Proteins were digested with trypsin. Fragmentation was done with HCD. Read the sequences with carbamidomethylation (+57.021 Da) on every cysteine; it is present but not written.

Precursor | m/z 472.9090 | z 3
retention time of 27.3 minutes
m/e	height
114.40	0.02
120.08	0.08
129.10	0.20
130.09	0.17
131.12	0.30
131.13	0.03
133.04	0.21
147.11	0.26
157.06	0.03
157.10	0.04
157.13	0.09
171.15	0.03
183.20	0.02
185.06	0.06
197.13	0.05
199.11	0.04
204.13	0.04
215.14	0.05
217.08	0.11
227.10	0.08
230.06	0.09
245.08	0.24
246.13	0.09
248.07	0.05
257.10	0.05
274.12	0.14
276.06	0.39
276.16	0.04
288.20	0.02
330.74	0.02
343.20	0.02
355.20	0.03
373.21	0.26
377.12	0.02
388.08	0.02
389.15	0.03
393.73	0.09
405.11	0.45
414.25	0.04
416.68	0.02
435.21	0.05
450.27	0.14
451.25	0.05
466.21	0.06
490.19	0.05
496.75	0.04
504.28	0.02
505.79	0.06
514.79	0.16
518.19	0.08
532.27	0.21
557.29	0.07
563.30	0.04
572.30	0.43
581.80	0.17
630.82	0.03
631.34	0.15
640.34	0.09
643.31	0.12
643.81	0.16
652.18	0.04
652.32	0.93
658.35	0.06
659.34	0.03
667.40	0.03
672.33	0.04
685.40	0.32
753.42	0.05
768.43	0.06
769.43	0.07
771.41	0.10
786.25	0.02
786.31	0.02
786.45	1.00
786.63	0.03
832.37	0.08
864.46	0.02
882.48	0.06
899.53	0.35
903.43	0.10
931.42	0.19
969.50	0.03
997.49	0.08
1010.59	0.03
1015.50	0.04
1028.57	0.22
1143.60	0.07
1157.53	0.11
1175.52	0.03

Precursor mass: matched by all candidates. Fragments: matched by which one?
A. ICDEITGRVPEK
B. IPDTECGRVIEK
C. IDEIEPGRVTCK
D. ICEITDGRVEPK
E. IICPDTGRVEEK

ICDEITGRVPEK, candidate A. Matched b and y ion counts: 17 for A, 3 for B, 2 for C, 9 for D and 3 for E.

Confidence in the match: 99%
Peak labels: {"129.10": "y1-H2O", "130.09": "y1-NH3", "133.04": "C(cam) immonium", "147.11": "y1", "197.13": "internal VP", "199.11": "internal PE-CO", "215.14": "internal IT", "217.08": "internal DE-CO", "227.10": "internal PE", "245.08": "internal DE", "246.13": "a2", "248.07": "internal CD-CO", "274.12": "b2", "276.06": "internal CD", "276.16": "y2", "343.20": "y6 2+", "355.20": "y3-H2O", "373.21": "y3", "389.15": "b3", "393.73": "y7 2+", "405.11": "internal CDE", "414.25": "internal TGRV", "435.21": "y11 3+", "450.27": "y8 2+", "490.19": "a4", "505.79": "y9-H2O 2+", "514.79": "y9 2+", "518.19": "b4", "563.30": "y10-H2O 2+", "572.30": "y10 2+", "643.31": "y11-H2O 2+", "643.81": "y11-NH3 2+", "652.32": "y11 2+", "685.40": "y6", "768.43": "y7-H2O", "786.45": "y7", "899.53": "y8", "1028.57": "y9", "1143.60": "y10"}